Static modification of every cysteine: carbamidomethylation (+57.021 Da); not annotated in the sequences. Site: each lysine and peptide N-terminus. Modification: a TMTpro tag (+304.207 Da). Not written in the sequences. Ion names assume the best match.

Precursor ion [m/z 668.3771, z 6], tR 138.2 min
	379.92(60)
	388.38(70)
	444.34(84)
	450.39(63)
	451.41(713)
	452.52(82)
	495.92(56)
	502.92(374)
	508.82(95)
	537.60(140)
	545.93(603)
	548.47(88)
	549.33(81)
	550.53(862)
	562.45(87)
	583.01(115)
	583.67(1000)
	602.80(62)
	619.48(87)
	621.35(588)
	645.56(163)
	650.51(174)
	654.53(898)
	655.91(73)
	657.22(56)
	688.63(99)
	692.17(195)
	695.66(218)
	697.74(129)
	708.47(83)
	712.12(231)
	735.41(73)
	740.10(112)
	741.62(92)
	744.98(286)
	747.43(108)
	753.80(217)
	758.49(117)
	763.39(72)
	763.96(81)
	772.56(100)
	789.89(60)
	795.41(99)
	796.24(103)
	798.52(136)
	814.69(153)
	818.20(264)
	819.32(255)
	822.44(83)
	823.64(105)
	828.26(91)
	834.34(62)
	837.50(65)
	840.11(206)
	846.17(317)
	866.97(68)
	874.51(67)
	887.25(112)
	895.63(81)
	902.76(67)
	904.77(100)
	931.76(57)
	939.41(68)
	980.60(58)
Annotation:
451.41	y1 +K
550.53	y2 +V
798.52	y4 +TF
450.39	y5++ +T
695.66	y9++
645.56	b3 +NII
758.49	b4 +L
753.80	b8++
818.20	b9++ +E
741.62	b4-NH3
452.52	y1 iso1
Possible sequences:
- NIILEEGKEILVGDVGQTVDDPYTTFVK (99%)
Modifications: only the fixed ones; Molecular formula: C163[13C]21H297N35[15N]6O56; Precursor error: +0.2 ppm; Intensity explained: 25%; Backbone bonds with an ion: 9 of 27; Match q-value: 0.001; Precursor neutral mass: 4004.219 Da; Stretches of unproven order: N1-I3, E5-K8, I10-V19, D20-Y23, T25-F26

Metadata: The sample was prepared from Mus musculus. Sample conditions: material: retina; mixed conditions: nine mouse strains at 4, 12 and 18 months, both sexes, plus pooled carrier channel. Peptides were generated by digestion with trypsin. Note that the data were acquired on Orbitrap Eclipse with CID fragmentation. Fragment m/z values are accurate only to about 0.5.